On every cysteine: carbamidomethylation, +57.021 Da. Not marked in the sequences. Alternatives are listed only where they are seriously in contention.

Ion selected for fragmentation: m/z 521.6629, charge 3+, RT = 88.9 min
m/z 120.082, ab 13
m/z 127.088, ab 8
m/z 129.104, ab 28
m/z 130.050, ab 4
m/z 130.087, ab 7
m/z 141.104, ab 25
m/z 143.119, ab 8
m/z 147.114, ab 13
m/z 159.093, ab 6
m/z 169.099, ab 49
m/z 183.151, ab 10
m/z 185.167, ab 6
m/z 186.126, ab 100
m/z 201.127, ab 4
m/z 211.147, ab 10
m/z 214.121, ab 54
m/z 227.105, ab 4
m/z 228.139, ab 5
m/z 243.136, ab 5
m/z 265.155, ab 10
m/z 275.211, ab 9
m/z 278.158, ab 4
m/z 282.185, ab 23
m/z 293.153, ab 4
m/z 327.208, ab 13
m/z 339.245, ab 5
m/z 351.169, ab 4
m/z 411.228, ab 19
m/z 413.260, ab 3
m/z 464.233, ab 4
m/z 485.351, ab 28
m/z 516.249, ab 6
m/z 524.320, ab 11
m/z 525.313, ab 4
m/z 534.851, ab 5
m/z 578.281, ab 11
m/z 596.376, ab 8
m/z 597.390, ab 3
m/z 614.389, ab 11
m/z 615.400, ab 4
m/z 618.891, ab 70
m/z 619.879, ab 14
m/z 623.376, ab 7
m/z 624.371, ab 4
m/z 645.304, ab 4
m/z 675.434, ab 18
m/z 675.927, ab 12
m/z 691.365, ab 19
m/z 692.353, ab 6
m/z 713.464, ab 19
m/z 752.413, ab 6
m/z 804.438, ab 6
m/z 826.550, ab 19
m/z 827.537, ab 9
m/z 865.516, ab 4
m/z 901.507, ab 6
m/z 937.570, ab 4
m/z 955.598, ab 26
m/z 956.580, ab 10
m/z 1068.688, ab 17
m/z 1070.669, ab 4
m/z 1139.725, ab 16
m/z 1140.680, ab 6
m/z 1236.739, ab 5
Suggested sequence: NVIPALELVEPIKK
Reliability: 0.99
Mods: none
Calculated monoisotopic mass: 1561.9443 Da
Share of listed intensity explained: 72%
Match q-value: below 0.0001
Source protein: Prosaposin (PSAP, P07602)
Position in protein: 291-304
Order taken from the database: N1-V2, P11-I12
What each peak is:
m/z 120.082, ab 13, ion ?
m/z 127.088, ab 8, ion ?
m/z 129.104, ab 28, ion y1-H2O
m/z 130.050, ab 4, ion ?
m/z 130.087, ab 7, ion y1-NH3
m/z 141.104, ab 25, ion int(PA-CO)
m/z 143.119, ab 8, ion ?
m/z 147.114, ab 13, ion y1
m/z 159.093, ab 6, ion ?
m/z 169.099, ab 49, ion int(PA)
m/z 183.151, ab 10, ion int(IP-CO)
m/z 185.167, ab 6, ion ?
m/z 186.126, ab 100, ion a2
m/z 201.127, ab 4, ion ?
m/z 211.147, ab 10, ion int(IP)
m/z 214.121, ab 54, ion b2
m/z 227.105, ab 4, ion int(EP)
m/z 228.139, ab 5, ion ?
m/z 243.136, ab 5, ion int(LE)
m/z 265.155, ab 10, ion ?
m/z 275.211, ab 9, ion y2
m/z 278.158, ab 4, ion ?
m/z 282.185, ab 23, ion int(IPA)
m/z 293.153, ab 4, ion ?
m/z 327.208, ab 13, ion b3
m/z 339.245, ab 5, ion int(PIK)
m/z 351.169, ab 4, ion ?
m/z 411.228, ab 19, ion int(PALE)
m/z 413.260, ab 3, ion ?
m/z 464.233, ab 4, ion ?
m/z 485.351, ab 28, ion y4
m/z 516.249, ab 6, ion ?
m/z 524.320, ab 11, ion ?
m/z 525.313, ab 4, ion ?
m/z 534.851, ab 5, ion y9 2+
m/z 578.281, ab 11, ion ?
m/z 596.376, ab 8, ion y5-H2O
m/z 597.390, ab 3, ion ?
m/z 614.389, ab 11, ion y5
m/z 615.400, ab 4, ion ?
m/z 618.891, ab 70, ion y11 2+
m/z 619.879, ab 14, ion ?
m/z 623.376, ab 7, ion ?
m/z 624.371, ab 4, ion ?
m/z 645.304, ab 4, ion ?
m/z 675.434, ab 18, ion y12 2+
m/z 675.927, ab 12, ion ?
m/z 691.365, ab 19, ion ?
m/z 692.353, ab 6, ion ?
m/z 713.464, ab 19, ion y6
m/z 752.413, ab 6, ion ?
m/z 804.438, ab 6, ion ?
m/z 826.550, ab 19, ion y7
m/z 827.537, ab 9, ion ?
m/z 865.516, ab 4, ion ?
m/z 901.507, ab 6, ion ?
m/z 937.570, ab 4, ion y8-H2O
m/z 955.598, ab 26, ion y8
m/z 956.580, ab 10, ion ?
m/z 1068.688, ab 17, ion y9
m/z 1070.669, ab 4, ion ?
m/z 1139.725, ab 16, ion y10
m/z 1140.680, ab 6, ion ?
m/z 1236.739, ab 5, ion ?

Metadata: Sample: Homo sapiens. Experimental condition: strain: HK-2; material: cells. Protease for the digest: trypsin. Tandem mass spectra were obtained on Q Exactive by means of HCD fragmentation.